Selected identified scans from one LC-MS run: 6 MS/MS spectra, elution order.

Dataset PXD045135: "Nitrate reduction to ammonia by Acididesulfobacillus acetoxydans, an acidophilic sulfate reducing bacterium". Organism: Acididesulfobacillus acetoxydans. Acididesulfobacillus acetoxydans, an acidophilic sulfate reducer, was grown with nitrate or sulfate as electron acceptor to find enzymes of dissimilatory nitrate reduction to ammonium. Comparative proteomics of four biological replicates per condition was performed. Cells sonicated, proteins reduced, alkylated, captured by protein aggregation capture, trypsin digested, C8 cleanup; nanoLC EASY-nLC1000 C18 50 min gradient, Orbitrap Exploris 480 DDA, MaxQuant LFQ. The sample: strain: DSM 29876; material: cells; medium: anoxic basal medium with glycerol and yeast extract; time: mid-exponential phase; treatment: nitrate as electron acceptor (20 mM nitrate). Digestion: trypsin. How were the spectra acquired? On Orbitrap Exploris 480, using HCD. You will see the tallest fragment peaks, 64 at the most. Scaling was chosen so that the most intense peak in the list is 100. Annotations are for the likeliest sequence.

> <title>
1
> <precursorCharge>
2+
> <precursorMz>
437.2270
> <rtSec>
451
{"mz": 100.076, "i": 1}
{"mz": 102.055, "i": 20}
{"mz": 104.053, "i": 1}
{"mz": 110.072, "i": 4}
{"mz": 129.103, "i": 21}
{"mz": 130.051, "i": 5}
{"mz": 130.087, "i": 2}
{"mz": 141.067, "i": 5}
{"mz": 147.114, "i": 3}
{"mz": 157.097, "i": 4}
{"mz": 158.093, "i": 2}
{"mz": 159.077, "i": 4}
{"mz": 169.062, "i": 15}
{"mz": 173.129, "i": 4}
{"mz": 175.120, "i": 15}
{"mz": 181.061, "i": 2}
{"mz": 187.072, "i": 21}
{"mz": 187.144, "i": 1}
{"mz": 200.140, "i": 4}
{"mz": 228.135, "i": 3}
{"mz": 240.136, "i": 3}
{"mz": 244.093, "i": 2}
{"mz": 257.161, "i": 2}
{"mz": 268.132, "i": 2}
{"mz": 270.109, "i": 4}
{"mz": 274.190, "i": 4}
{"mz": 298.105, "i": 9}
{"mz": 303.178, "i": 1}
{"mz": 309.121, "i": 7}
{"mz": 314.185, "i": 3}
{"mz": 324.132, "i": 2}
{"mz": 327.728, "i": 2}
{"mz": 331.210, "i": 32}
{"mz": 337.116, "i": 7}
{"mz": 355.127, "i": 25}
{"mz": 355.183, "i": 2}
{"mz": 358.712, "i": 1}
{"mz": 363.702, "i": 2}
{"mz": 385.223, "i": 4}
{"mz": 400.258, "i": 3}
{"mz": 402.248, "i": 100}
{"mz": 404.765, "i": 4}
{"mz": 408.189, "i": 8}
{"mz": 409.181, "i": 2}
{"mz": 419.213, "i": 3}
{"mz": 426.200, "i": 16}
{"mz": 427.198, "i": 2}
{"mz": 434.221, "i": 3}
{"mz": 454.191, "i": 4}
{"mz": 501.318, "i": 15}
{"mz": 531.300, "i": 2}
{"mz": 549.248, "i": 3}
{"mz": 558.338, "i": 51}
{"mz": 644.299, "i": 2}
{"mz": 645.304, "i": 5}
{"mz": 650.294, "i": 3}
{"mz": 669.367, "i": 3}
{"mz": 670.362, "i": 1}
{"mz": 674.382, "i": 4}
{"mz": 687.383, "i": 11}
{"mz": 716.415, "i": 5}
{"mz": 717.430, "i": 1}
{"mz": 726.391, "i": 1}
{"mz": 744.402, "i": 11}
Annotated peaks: a1+ 102.055, GV-CO internal 129.103, GV internal 157.097, y1-NH3+ 158.093, a2+ 159.077, b2-H2O+ 169.062, y1+ 175.120, b2+ 187.072, GVA internal 228.135, GEG internal 244.093, y2-NH3+ 257.161, y2+ 274.190, b3-H2O+ 298.105, y3-NH3+ 314.185, y3+ 331.210, b4-H2O+ 355.127, y8-H2O++ 363.702, y4-NH3+ 385.223, y4+ 402.248, b5-H2O+ 454.191, y5+ 501.318, y6+ 558.338, y7-H2O+ 669.367, y7-NH3+ 670.362, y7+ 687.383, y8-H2O+ 726.391, y8+ 744.402
Candidates, best first:
1) EGEGVAGVR [0.99]
Calculated mass: 872.4352 Da; Order not fixed by the main ion series: none

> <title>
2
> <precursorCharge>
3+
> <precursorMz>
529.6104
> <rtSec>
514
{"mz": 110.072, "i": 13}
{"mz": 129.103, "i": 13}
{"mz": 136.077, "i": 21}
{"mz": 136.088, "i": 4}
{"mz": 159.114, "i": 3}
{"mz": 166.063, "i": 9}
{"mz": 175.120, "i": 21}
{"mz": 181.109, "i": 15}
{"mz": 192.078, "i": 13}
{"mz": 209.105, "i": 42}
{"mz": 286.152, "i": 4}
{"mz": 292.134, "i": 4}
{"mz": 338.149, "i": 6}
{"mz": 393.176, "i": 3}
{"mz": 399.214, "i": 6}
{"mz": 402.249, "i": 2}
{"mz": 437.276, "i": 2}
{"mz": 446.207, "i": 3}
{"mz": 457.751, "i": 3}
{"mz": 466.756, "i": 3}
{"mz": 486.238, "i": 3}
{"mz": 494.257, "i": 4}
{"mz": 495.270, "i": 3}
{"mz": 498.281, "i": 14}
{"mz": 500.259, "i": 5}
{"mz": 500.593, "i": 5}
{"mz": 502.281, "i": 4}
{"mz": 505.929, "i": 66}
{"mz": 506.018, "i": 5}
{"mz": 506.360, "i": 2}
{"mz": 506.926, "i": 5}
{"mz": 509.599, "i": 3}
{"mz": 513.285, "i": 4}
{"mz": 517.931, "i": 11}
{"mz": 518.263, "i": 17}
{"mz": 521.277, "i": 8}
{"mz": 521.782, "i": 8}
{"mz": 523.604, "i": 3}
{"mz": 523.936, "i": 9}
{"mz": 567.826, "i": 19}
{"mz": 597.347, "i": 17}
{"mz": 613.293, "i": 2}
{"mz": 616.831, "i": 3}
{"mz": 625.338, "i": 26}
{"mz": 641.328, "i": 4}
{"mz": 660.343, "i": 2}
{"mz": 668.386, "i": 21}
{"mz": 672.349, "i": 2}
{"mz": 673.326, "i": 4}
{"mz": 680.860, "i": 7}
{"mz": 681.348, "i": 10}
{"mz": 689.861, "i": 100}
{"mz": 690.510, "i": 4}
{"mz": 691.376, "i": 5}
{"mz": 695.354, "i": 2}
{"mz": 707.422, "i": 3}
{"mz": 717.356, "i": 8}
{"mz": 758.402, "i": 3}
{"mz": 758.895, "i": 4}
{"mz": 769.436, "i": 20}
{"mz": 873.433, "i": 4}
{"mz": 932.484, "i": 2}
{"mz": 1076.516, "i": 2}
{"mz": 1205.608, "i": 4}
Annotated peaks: immonium H 110.072, immonium Y 136.077, y1+ 175.120, a2+ 181.109, b2+ 209.105, RE internal 286.152, b3+ 338.149, y13+++ 505.929, precursor-H2O+++ 523.604, precursor-NH3+++ 523.936, y10++ 567.826, y11-NH3++ 616.831, y11++ 625.338, y12-H2O++ 680.860, y12-NH3++ 681.348, y12++ 689.861, y6+ 707.422
Candidates, best first:
1) AHEDAAREYGALKR [0.90]
Calculated mass: 1585.7961 Da; Order not fixed by the main ion series: A5-E8, Y9-K13

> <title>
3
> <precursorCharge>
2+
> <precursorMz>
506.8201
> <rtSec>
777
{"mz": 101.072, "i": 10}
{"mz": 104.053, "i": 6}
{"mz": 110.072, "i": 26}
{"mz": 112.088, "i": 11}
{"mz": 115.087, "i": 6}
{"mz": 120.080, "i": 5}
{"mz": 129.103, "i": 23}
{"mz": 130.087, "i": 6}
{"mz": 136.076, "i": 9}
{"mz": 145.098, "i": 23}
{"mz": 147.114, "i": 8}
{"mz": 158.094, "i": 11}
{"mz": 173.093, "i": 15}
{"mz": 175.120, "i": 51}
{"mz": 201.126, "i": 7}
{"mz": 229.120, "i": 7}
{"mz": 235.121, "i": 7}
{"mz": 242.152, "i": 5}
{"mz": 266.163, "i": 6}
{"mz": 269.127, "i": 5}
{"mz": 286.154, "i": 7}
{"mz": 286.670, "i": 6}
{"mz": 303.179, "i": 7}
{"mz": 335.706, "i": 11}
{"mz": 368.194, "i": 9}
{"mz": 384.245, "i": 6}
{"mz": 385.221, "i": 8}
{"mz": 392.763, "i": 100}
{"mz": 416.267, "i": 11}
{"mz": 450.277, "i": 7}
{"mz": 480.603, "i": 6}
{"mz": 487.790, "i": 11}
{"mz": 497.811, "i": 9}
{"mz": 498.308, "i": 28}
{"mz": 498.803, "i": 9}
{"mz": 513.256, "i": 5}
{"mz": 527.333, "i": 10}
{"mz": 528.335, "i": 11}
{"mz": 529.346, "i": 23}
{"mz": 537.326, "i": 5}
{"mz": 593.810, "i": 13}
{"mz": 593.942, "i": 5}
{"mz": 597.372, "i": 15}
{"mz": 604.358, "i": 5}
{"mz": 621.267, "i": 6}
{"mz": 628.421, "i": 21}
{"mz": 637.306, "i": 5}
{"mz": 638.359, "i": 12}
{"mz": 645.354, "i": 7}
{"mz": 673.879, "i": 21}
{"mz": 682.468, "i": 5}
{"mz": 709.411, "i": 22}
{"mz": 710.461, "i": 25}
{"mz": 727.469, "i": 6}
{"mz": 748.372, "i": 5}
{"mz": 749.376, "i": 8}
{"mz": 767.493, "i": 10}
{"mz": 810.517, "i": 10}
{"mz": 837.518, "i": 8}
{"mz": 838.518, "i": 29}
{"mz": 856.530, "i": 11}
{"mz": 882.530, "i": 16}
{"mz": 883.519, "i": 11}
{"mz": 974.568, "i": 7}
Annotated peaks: immonium Q 101.072, immonium R-NH3 112.088, y1-NH3+ 158.094, y1+ 175.120, a2+ 201.126, b2+ 229.120, LQ internal 242.152, y2-NH3+ 286.154, y2+ 303.179, b3-NH3+ 368.194, y6-NH3++ 384.245, b3+ 385.221, y6++ 392.763, y3+ 416.267, y7++ 450.277, precursor-H2O++ 497.811, precursor-NH3++ 498.308, y4+ 529.346, b5+ 597.372, y5+ 628.421, a6+ 682.468, b6+ 710.461, y6-NH3+ 767.493, b7+ 838.518
Candidates, best first:
1) LDRVLLQR [0.99]
Calculated mass: 1011.6189 Da; Order not fixed by the main ion series: none

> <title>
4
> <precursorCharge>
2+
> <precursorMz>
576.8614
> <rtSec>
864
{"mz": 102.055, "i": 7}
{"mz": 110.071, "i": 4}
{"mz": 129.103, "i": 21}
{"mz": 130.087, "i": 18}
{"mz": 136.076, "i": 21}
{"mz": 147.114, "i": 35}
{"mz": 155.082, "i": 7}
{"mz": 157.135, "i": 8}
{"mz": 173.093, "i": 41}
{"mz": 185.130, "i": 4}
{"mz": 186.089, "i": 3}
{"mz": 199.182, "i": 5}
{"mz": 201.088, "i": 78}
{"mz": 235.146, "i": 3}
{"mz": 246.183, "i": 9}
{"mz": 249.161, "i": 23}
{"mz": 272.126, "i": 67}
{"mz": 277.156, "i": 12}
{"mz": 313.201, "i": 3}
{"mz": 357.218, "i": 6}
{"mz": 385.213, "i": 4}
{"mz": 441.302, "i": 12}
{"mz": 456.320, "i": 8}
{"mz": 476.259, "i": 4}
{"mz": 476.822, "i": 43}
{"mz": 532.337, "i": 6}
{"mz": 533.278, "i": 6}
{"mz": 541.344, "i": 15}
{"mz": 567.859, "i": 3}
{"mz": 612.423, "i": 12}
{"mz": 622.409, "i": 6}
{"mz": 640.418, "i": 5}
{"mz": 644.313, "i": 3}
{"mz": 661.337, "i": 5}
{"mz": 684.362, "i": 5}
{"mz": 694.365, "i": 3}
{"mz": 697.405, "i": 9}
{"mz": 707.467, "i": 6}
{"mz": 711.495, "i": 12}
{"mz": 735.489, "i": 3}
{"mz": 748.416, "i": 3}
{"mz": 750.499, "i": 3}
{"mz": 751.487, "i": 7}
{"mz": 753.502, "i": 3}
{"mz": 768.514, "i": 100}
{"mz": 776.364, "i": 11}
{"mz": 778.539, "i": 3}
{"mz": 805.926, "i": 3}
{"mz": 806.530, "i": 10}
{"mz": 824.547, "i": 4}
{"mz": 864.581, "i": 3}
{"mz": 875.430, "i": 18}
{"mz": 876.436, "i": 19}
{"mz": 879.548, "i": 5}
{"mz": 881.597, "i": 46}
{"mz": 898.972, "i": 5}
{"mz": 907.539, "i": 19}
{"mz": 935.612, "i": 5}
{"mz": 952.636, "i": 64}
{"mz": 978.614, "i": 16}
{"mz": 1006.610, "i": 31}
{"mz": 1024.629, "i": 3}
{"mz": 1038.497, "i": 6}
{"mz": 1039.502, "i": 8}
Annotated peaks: immonium E 102.055, y1-H2O+ 129.103, y1-NH3+ 130.087, y1+ 147.114, AL-CO internal 157.135, a2+ 173.093, AL internal 185.130, b2+ 201.088, y2+ 246.183, b3+ 272.126, GVR internal 313.201, a4+ 357.218, b4+ 385.213, y8++ 441.302, y4+ 456.320, y9++ 476.822, y10-H2O++ 532.337, y10++ 541.344, precursor-H2O++ 567.859, y5+ 612.423, b7+ 697.405, y6+ 711.495, y7-NH3+ 751.487, y7+ 768.514, a9+ 879.548, y8+ 881.597, b9+ 907.539, y9-NH3+ 935.612, y9+ 952.636, a10+ 978.614, b10+ 1006.610
Candidates, best first:
1) AEALGVRPLVK [0.99]
Calculated mass: 1151.7026 Da; Order not fixed by the main ion series: P8-L9
Looks chimeric with: IYVDQGPTMK/2 at m/z 576.29, with b2+ 277.156, y4+ 476.259, y5+ 533.278, y6+ 661.337, y7+ 776.364, y8+ 875.430, y9+ 1038.497

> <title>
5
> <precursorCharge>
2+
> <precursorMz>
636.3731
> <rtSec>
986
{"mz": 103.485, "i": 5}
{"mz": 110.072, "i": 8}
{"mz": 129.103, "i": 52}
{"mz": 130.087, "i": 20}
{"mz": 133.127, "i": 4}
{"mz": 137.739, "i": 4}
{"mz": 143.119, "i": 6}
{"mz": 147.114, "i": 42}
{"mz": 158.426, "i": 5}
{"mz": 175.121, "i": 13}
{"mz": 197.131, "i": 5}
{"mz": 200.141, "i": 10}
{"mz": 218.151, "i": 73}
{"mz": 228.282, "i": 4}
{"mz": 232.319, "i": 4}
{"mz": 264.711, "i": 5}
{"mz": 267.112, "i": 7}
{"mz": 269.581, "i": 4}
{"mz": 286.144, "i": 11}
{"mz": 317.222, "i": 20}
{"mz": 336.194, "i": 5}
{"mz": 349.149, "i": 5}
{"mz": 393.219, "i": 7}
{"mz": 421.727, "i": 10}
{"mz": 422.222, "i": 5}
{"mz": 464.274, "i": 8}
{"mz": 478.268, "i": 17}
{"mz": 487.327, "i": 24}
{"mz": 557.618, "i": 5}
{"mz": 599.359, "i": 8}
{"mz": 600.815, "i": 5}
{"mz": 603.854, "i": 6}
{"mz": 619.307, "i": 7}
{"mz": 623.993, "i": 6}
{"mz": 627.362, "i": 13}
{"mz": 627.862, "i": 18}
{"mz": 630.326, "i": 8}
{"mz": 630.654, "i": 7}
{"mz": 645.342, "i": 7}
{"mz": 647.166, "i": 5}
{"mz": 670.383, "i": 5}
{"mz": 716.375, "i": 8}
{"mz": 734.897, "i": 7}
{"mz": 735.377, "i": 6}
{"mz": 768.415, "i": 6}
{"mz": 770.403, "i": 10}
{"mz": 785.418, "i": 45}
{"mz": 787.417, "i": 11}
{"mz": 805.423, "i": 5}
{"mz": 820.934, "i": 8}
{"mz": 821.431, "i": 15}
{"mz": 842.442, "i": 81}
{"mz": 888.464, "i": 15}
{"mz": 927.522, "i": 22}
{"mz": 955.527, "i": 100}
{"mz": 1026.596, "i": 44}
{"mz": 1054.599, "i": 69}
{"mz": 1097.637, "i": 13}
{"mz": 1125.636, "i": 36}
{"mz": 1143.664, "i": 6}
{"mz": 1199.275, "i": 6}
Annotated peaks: y1-H2O+ 129.103, y1-NH3+ 130.087, y1+ 147.114, y2-H2O+ 200.141, y2+ 218.151, DGL internal 286.144, y3+ 317.222, b7++ 393.219, b8++ 421.727, b9++ 478.268, y5+ 487.327, b5+ 599.359, precursor-H2O++ 627.362, precursor-NH3++ 627.862, b7+ 785.418, b8+ 842.442, b9+ 955.527, a10+ 1026.596, b10+ 1054.599, y11-H2O+ 1097.637, b11+ 1125.636
Candidates, best first:
1) RILSEADGLVAK [0.99]
Calculated mass: 1270.7245 Da; Order not fixed by the main ion series: R1-E5, A6-D7

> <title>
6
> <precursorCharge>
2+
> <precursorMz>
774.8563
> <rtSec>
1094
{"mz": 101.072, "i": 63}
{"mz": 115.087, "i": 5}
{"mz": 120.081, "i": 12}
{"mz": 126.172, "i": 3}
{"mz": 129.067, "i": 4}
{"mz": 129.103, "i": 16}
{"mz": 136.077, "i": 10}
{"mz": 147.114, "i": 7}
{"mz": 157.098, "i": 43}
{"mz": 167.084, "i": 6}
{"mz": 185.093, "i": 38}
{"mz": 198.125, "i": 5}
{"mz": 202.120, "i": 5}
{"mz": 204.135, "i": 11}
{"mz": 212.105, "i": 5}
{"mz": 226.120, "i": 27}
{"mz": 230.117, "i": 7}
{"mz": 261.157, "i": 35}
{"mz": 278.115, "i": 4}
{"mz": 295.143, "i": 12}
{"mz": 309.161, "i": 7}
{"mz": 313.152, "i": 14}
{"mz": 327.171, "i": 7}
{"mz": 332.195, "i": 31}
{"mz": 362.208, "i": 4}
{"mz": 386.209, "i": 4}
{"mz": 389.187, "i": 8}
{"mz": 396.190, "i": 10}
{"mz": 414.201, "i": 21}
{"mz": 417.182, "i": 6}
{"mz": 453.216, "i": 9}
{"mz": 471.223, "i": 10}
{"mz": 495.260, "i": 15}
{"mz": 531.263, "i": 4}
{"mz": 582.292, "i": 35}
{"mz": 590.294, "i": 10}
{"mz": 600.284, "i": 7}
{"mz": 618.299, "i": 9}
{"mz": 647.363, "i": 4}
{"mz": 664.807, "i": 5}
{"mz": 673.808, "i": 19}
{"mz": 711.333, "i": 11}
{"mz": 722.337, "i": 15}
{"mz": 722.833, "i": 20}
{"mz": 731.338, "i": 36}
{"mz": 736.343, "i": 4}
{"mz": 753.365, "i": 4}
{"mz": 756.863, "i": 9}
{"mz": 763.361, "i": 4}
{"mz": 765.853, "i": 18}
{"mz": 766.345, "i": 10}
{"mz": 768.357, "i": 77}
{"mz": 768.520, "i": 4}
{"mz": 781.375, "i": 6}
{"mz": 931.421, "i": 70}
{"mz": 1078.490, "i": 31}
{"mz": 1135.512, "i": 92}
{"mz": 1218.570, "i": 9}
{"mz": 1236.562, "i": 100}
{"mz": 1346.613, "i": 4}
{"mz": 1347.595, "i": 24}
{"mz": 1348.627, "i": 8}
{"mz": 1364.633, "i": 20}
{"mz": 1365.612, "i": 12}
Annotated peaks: immonium Q 101.072, immonium F 120.081, AG internal 129.067, y1-H2O+ 129.103, immonium Y 136.077, y1+ 147.114, a2+ 157.098, b2-H2O+ 167.084, b2+ 185.093, PQ-CO internal 198.125, y2+ 204.135, PQ internal 226.120, y3+ 261.157, b3-H2O+ 295.143, b3+ 313.152, y4+ 332.195, b4-H2O+ 396.190, b4+ 414.201, b5-H2O+ 453.216, b5+ 471.223, y5+ 495.260, PQTGF internal 531.263, y6+ 582.292, b6-H2O+ 600.284, y13-H2O++ 673.808, y7+ 711.333, y14-H2O++ 722.337, y14-NH3++ 722.833, y14++ 731.338, precursor-H2O++ 765.853, precursor-NH3++ 766.345, y8+ 768.357, y9+ 931.421, y10+ 1078.490, y11+ 1135.512, y12+ 1236.562, y13-H2O+ 1346.613, y13-NH3+ 1347.595
Candidates, best first:
1) SPQTGFYGESYAGGK [0.99]
Calculated mass: 1547.6892 Da; Order not fixed by the main ion series: none